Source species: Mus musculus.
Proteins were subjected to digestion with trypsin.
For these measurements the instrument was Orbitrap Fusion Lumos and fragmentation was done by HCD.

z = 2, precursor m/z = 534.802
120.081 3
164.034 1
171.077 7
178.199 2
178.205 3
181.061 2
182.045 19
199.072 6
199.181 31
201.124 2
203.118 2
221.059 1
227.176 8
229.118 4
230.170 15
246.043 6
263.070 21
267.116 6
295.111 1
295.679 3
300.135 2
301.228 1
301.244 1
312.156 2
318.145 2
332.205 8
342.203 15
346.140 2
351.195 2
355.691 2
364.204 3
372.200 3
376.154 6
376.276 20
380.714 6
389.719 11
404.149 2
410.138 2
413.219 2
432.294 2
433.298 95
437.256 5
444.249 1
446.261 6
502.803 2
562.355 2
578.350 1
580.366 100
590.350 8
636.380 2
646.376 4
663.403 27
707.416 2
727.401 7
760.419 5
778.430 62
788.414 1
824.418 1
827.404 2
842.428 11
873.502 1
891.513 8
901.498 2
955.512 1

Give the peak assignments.
376.276 y1+ | 433.298 y2+ | 580.366 y3+ | 727.401 y4+ | 364.204 y4++ | 842.428 y5+ | 955.512 y6+ | 227.176 b2+ | 342.203 b3+ | 562.355 y3-H2O+ | 663.403 y4-CH4SO+ | 332.205 y4-CH4SO++ | 355.691 y4-NH3++ | 778.430 y5-CH4SO+ | 824.418 y5-H2O+ | 891.513 y6-CH4SO+ | 199.181 a2+ | 502.803 p-CH4SO++ | 201.124 LD-CO internal | 229.118 LD internal | 263.070 DM[+15.9949] internal | 267.116 M[+15.9949]F-CO internal | 295.111 M[+15.9949]F internal | 376.154 LDM[+15.9949] internal | 410.138 DM[+15.9949]F internal | 120.081 imm(F) | 230.170 intact tag

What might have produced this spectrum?
ILDM[+15.9949]FGK[+229.1629]
Probability correct: 0.98
Not ruled out: none in contention

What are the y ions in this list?
y1, y2, y3, y4, y5 and y6.

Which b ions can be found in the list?
b2 and b3.